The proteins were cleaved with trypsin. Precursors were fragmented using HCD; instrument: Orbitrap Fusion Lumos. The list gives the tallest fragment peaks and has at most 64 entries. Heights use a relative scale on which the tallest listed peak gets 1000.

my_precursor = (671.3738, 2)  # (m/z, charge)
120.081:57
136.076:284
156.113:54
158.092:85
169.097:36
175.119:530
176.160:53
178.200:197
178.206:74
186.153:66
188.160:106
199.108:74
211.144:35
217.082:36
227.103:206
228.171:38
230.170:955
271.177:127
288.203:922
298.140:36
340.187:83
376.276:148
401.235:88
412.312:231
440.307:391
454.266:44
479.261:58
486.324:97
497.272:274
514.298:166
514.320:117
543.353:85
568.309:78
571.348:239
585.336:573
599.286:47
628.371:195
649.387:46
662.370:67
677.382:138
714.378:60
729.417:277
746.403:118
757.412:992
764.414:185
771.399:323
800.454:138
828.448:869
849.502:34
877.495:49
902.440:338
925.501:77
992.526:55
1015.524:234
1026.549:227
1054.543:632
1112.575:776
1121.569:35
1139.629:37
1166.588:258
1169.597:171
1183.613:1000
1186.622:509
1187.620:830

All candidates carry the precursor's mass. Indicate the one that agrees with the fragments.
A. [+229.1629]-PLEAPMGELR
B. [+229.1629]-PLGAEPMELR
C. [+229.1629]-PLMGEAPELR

Selected: C, [+229.1629]-PLMGEAPELR.

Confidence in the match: 99%
Fragment assignments:
- 158.092: y1-NH3
- 169.097: internal AP
- 175.119: y1
- 199.108: internal PE-CO
- 227.103: internal PE
- 230.170: tag ion
- 271.177: y2-NH3
- 288.203: y2
- 298.140: internal EAP
- 340.187: internal PEL
- 412.312: a2
- 440.307: b2
- 497.272: y4-NH3
- 514.298: y4
- 543.353: a3
- 568.309: y5-NH3
- 571.348: b3
- 585.336: y5
- 628.371: b4
- 662.370: parent-H2O 2+
- 714.378: y6
- 729.417: a5
- 757.412: b5
- 771.399: y7
- 800.454: a6
- 828.448: b6
- 902.440: y8
- 925.501: b7
- 1015.524: y9
- 1026.549: a8
- 1054.543: b8